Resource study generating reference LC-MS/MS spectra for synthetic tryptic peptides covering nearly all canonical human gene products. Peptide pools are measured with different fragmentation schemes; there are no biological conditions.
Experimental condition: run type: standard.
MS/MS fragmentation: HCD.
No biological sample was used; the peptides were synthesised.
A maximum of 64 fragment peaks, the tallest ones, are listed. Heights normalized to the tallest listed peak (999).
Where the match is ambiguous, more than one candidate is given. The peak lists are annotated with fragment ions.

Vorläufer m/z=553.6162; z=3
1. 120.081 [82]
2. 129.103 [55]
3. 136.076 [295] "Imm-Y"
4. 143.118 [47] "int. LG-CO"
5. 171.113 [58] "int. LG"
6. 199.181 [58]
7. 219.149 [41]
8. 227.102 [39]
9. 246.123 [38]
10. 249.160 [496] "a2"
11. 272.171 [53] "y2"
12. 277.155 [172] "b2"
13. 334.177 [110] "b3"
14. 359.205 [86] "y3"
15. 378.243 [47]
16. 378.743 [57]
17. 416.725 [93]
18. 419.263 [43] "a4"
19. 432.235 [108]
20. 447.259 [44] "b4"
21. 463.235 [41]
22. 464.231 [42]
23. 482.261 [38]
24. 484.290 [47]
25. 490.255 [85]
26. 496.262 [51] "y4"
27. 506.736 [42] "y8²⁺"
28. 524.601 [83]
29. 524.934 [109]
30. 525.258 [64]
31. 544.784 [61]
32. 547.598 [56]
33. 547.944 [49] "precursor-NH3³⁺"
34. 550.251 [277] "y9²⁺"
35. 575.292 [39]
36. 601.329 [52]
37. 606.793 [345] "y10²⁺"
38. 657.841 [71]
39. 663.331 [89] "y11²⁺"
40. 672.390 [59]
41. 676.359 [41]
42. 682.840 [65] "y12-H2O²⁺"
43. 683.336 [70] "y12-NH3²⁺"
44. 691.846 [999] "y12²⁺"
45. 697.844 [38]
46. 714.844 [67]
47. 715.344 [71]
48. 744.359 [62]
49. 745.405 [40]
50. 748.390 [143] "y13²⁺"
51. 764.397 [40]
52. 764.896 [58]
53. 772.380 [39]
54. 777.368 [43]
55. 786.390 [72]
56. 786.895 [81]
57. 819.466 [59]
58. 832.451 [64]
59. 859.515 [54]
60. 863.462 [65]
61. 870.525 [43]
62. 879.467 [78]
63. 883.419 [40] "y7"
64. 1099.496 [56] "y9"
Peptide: YLGLLSENC[Carbamidomethyl]LHSPR
ID confidence: 0.99
PTMs: carbamidomethylation on C9
Chemical formula: C72H115N21O22S
Precursor mass error: +1.3 ppm
Explained intensity: 59%
Bond coverage: 10 of 13
Observed mass: 1657.827 Da
Residues the ladder does not order: N8-L10, P13-R14